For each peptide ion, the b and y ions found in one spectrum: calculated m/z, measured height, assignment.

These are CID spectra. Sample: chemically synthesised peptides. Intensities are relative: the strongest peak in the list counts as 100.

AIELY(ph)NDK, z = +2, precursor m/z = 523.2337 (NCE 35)
185.128	49	b(2)
262.140	11	y(2)
310.110	1	y(4)++
314.171	33	b(3)
366.652	1	y(5)++
376.183	16	y(3)
427.255	18	b(4)
431.173	61	y(6)++
487.715	26	y(7)++
619.212	53	y(4)
670.285	15	b(5)
732.296	89	y(5)
784.328	12	b(6)
861.339	100	y(6)
899.355	9	b(7)

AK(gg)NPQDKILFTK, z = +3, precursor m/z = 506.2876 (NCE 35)
147.113	1	y(1)
248.160	6	y(2)
314.182	17	b(2)
327.172	1	b(5)++
375.250	10	y(6)++
384.685	2	b(6)++
395.229	9	y(3)
428.225	20	b(3)
432.763	6	y(7)++
448.733	6	b(7)++
496.792	13	y(8)++
545.319	43	y(9)++
561.817	9	b(9)++
602.340	100	y(10)++
621.397	21	y(5)
635.351	9	b(10)++
653.337	3	b(5)
685.875	9	b(11)++
723.409	11	y(11)++
749.492	5	y(6)
768.363	5	b(6)
864.519	7	y(7)
896.458	2	b(7)
1089.630	1	y(9)

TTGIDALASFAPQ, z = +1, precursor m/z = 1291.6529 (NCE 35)
559.272	2	b(6)
620.304	3	y(6)
733.388	3	y(7)
743.393	7	b(8)
804.425	2	y(8)
830.425	5	b(9)
919.452	2	y(9)
977.494	25	b(10)
1032.536	2	y(10)
1048.531	100	b(11)
1145.584	10	b(12)

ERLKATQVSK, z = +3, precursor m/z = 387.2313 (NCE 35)
147.113	12	y(1)
200.121	10	b(3)++
231.140	1	y(4)++
234.145	10	y(2)
264.169	4	b(4)++
281.663	8	y(5)++
286.151	41	b(2)
299.687	31	b(5)++
317.182	8	y(6)++
333.213	16	y(3)
350.211	8	b(6)++
381.229	100	y(7)++
399.235	36	b(3)
414.240	5	b(7)++
437.771	35	y(8)++
461.272	27	y(4)
463.775	29	b(8)++
507.291	36	b(9)++
515.822	41	y(9)++
527.330	38	b(4)
562.320	30	y(5)
598.367	7	b(5)
633.357	36	y(6)
761.452	1	y(7)

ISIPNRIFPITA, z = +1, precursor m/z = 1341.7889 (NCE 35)
401.239	1	y(4)
548.308	15	y(5)
661.392	2	y(6)
681.404	54	b(6)
794.488	20	b(7)
817.493	29	y(7)
931.536	5	y(8)
941.557	58	b(8)
1028.589	55	y(9)
1038.609	6	b(9)
1141.673	28	y(10)
1151.693	27	b(10)
1228.705	12	y(11)
1252.741	100	b(11)

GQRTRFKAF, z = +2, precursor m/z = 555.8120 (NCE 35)
166.086	10	y(1)
186.087	5	b(2)
237.123	20	y(2)
300.172	30	b(5)++
342.188	25	b(3)
365.218	20	y(3)
373.706	5	b(6)++
385.221	5	y(6)++
437.754	100	b(7)++
443.236	45	b(4)
463.272	35	y(7)++
473.272	95	b(8)++
512.287	60	y(4)
527.301	45	y(8)++
599.337	25	b(5)
668.388	20	y(5)
746.406	20	b(6)
769.436	55	y(6)
945.538	5	b(8)

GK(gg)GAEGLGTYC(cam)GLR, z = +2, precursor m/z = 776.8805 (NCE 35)
300.167	11	b(2)
345.224	7	y(3)
357.188	4	b(3)
392.701	3	b(8)++
428.225	9	b(4)
443.225	2	b(9)++
470.239	2	y(8)++
498.750	1	y(9)++
505.255	17	y(4)
524.757	1	b(10)++
557.268	24	b(5)
598.790	1	y(11)++
614.289	6	b(6)
627.301	3	y(12)++
668.318	27	y(5)
689.825	2	b(13)++
727.373	51	b(7)
748.370	19	y(13)++
769.366	11	y(6)
784.395	3	b(8)
826.388	100	y(7)
885.442	11	b(9)
939.472	15	y(8)
996.493	74	y(9)
1048.506	9	b(10)
1125.536	33	y(10)
1196.573	12	y(11)
1208.536	6	b(11)
1253.594	59	y(12)
1378.642	8	b(13)

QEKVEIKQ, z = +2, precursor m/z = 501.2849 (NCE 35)
147.076	33	y(1)
243.140	11	b(4)++
258.108	22	b(2)
275.171	33	y(2)
372.734	11	y(6)++
388.255	100	y(3)
428.250	44	b(7)++
485.272	22	b(4)
517.298	11	y(4)
614.314	67	b(5)
727.398	22	b(6)
744.461	22	y(6)
855.493	78	b(7)

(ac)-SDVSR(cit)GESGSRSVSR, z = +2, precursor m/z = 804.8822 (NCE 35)
344.145	7	b(3)
374.707	2	y(7)++
418.223	11	y(8)++
431.177	8	b(4)
448.251	6	y(4)
511.255	33	y(10)++
588.262	1	b(5)
589.797	4	y(11)++
604.353	5	y(5)
624.776	2	b(12)++
633.313	4	y(12)++
645.284	3	b(6)
674.310	39	b(13)++
682.847	94	y(13)++
717.826	2	b(14)++
740.361	9	y(14)++
748.406	5	y(7)
774.326	100	b(7)
835.438	9	y(8)
964.481	1	y(9)
1005.412	6	b(10)
1021.502	18	y(10)
1161.513	4	b(11)
1248.545	3	b(12)
1347.614	2	b(13)
1434.646	2	b(14)

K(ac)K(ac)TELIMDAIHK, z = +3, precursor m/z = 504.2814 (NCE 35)
147.113	1	y(1)
199.132	1	y(3)++
234.650	3	y(4)++
284.172	6	y(2)
286.158	1	b(4)++
292.164	4	y(5)++
341.218	8	b(2)
342.700	3	b(5)++
357.684	28	y(6)++
397.256	7	y(3)
399.242	4	b(6)++
414.226	21	y(7)++
442.266	3	b(3)
464.762	3	b(7)++
468.293	16	y(4)
470.768	7	y(8)++
522.276	2	b(8)++
535.289	2	y(9)++
557.794	2	b(9)++
571.309	22	b(4)
583.320	58	y(5)
585.813	12	y(10)++
670.866	2	y(11)++
682.866	25	b(11)++
684.393	91	b(5)
714.360	100	y(6)
797.477	41	b(6)
827.444	10	y(7)
928.517	1	b(7)
940.528	1	y(8)
1043.544	2	b(8)
1114.581	1	b(9)
1227.665	1	b(10)

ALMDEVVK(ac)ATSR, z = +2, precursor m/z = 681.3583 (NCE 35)
262.151	42	y(2)
316.169	3	b(3)
363.199	45	y(3)
431.196	8	b(4)
434.236	99	y(4)
466.264	1	y(8)++
500.263	4	b(9)++
550.786	1	b(10)++
560.238	37	b(5)
589.298	38	y(10)++
604.341	100	y(5)
645.840	7	y(11)++
659.307	54	b(6)
703.410	96	y(6)
758.375	54	b(7)
802.478	40	y(7)
928.481	77	b(8)
931.521	19	y(8)
999.518	50	b(9)
1046.548	30	y(9)
1100.566	64	b(10)
1177.588	15	y(10)
1187.598	7	b(11)

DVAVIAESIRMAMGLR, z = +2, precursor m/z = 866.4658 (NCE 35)
286.140	7	b(3)
345.224	2	y(3)
385.208	6	b(4)
476.265	2	y(4)
498.292	2	b(5)
517.784	14	y(9)++
527.798	2	b(10)++
547.302	4	y(5)
569.329	2	b(6)
582.305	2	y(10)++
617.823	3	y(11)++
628.837	1	b(12)++
674.365	3	y(12)++
678.343	11	y(6)
698.372	2	b(7)
723.900	4	y(13)++
759.418	3	y(14)++
779.410	1	b(15)++
785.404	2	b(8)
808.952	100	y(15)++
834.444	6	y(7)
947.528	1	y(8)
1034.560	3	y(9)
1054.589	4	b(10)
1163.602	3	y(10)
1185.630	1	b(11)
1234.640	3	y(11)
1256.667	3	b(12)
1347.724	1	y(12)
1387.707	3	b(13)
1444.729	1	b(14)
1557.813	8	b(15)

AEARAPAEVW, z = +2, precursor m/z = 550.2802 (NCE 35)
201.087	2	b(2)
205.097	34	y(1)
304.166	17	y(2)
398.701	5	b(8)++
428.225	3	b(4)
433.208	1	y(3)
448.235	54	b(9)++
499.262	7	b(5)
596.315	1	b(6)
601.298	6	y(5)
667.352	4	b(7)
672.335	2	y(6)
796.395	30	b(8)
895.463	100	b(9)
899.473	3	y(8)

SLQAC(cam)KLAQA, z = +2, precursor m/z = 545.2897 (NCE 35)
201.123	11	b(2)
218.114	22	y(2)
289.151	3	y(3)
329.182	13	b(3)
344.676	2	b(6)++
381.202	2	y(7)++
400.219	14	b(4)
401.218	4	b(7)++
402.235	8	y(4)
436.737	30	b(8)++
445.232	60	y(8)++
500.766	100	b(9)++
501.774	8	y(9)++
530.330	21	y(5)
560.250	5	b(5)
688.345	3	b(6)
690.360	20	y(6)
761.397	19	y(7)
801.429	8	b(7)
872.466	40	b(8)
889.456	9	y(8)